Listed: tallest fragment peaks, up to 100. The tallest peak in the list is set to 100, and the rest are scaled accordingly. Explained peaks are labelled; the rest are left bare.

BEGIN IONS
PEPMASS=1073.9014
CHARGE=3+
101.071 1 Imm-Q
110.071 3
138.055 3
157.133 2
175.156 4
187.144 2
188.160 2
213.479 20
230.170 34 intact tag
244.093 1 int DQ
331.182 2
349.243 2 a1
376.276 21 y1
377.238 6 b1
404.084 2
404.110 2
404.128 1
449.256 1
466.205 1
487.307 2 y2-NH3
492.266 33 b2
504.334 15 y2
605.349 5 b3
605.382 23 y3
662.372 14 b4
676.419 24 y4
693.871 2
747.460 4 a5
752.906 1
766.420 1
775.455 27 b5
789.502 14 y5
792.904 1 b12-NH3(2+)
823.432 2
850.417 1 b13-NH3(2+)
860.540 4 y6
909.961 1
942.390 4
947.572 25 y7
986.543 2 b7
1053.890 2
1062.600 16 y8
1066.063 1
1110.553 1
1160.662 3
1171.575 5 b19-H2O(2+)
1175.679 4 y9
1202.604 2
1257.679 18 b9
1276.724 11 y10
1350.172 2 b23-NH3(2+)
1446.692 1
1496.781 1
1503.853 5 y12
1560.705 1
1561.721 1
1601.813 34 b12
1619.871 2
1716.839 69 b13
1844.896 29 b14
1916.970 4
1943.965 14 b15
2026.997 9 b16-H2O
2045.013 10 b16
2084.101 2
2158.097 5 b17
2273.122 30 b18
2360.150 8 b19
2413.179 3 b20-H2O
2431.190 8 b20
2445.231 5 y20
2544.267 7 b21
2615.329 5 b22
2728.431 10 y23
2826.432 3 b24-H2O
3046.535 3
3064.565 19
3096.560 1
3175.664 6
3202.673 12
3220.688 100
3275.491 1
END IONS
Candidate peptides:
#1 [TMT6plex]-FDLGLPNRDQTDDQVTIDSALATQK[TMT6plex]: firm, 99%
Modified residues: a TMT 6/10/11-plex tag on the N-terminus and a TMT 6/10/11-plex tag on K25
Theoretical neutral mass: 3218.6825 Da
Mass error: -0.0 ppm
Backbone bonds with an ion: 20 of 24
Peptide ends: one end was not made by the enzyme
Residues the ladder does not order: P6-N7, R8-D9, Q10-D12

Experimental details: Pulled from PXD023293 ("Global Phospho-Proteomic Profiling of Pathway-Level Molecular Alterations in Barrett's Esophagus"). The sample under study is from Homo sapiens. Cleaved with trypsin. Data acquired on Q Exactive HF-X. Note that fragments of known charge are reported as if singly charged.